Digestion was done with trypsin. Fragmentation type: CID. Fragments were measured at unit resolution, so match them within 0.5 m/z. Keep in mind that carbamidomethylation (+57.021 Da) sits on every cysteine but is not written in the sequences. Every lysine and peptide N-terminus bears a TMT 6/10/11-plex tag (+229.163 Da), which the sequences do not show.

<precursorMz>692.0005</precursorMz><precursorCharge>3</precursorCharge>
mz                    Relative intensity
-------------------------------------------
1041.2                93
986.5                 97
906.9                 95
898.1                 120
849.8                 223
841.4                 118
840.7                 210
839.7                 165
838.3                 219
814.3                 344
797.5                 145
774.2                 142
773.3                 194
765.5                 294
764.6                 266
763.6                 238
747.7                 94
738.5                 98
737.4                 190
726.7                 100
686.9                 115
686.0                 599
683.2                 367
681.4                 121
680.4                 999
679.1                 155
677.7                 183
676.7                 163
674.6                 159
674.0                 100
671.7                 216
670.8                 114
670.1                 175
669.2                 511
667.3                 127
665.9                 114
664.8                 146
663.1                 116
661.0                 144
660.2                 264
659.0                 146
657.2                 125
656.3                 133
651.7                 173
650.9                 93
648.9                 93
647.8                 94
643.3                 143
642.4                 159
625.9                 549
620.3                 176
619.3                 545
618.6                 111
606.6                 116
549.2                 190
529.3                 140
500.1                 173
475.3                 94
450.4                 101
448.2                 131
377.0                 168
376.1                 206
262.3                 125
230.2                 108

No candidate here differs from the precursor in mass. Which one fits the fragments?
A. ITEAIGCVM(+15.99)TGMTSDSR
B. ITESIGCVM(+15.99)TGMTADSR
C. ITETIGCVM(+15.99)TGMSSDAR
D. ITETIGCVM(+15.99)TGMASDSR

Which one? B, ITESIGCVM(+15.99)TGMTADSR. Counting the matched b and y ions gives 4 for A, 10 for B, 3 for C and 4 for D.

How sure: firm
Interpreted peaks:
- 680.4: y6
- 686.0: parent-H2O^3
- 619.3: b9^2
- 669.2: b10^2
- 814.3: b13^2
- 660.2: b4
- 763.6: b12^2
- 838.3: y8
- 773.3: b5
- 549.2: y5
- 737.4: y7
- 448.2: y4
- 681.4: y6+i
- 738.5: y7+i
- 906.9: b15^2